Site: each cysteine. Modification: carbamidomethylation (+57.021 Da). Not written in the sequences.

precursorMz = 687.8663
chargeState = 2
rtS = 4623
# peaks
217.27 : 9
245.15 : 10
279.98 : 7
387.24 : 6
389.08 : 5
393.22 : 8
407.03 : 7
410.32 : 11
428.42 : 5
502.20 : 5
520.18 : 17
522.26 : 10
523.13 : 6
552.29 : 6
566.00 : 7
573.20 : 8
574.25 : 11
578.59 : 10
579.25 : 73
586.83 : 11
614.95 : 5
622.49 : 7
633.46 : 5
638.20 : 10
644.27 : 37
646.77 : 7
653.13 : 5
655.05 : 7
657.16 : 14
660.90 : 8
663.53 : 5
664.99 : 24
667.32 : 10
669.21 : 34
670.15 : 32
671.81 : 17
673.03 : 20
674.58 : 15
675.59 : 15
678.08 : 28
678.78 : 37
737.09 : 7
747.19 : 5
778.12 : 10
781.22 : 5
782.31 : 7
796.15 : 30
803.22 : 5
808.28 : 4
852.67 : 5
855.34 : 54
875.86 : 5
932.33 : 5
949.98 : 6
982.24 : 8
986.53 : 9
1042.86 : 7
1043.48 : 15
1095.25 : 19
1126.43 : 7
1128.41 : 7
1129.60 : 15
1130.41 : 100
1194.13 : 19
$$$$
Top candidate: MISGMYLGEIVR(+6.02), probability 0.99
PTMs: a heavy SILAC label on R12
Chemical formula: C54[13C]6H101N15O17S2
Calculated mass: 1373.7143 Da
Intensity explained: 48%
Bonds covered: 8 of 11
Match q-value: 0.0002
Order taken from the database: M1-I2, Y6-L7, V11-R12
Ions assigned: 279.98: y2; 393.22: y3; 522.26: y4; 579.25: y5; 855.34: y7; 986.53: y8; 1043.48: y9; 1130.41: y10; 245.15: b2; 389.08: b4; 520.18: b5; 796.15: b7; 982.24: b9; 1095.25: b10; 502.20: b5-H2O; 664.99: b6-H2O; 778.12: b7-H2O; 655.05: a6; 678.78: p-H2O++

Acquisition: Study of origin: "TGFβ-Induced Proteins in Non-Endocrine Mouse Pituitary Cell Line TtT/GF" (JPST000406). The material is from Mus musculus. Conditions of this sample: strain: TtT/GF; material: cultured cells; silac mix: vehicle (light) and SB431542 TGFβ receptor I inhibitor (heavy); fraction: fraction 10. For digestion, trypsin was used. Analysis was carried out on LTQ Orbitrap. MS2 resolution: low (0.5 m/z tolerance).